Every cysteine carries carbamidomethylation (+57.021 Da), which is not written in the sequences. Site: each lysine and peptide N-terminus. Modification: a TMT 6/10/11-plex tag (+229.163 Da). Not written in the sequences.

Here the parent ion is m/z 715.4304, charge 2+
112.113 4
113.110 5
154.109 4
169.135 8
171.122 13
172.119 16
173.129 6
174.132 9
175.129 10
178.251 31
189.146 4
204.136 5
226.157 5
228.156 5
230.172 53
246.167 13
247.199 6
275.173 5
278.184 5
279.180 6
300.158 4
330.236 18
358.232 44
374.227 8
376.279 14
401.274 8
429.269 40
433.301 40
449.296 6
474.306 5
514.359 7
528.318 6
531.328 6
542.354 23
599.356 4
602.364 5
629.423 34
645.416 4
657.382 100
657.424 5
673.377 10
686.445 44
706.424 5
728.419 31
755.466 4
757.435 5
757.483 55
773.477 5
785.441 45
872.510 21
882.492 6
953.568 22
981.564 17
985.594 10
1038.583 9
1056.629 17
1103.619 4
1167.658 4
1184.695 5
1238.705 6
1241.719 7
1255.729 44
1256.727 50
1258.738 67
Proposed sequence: no confident match

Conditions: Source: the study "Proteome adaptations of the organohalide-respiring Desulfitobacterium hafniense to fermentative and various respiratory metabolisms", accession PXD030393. The biological material was derived from Desulfitobacterium hafniense DCB-2. Sample details: strain: DCB-2; material: cells; extract: OFF-Gel peptide fraction; fraction: 03. Peptides were generated by digestion with trypsin. Fragment spectra were generated by HCD and measured on Orbitrap Fusion Lumos.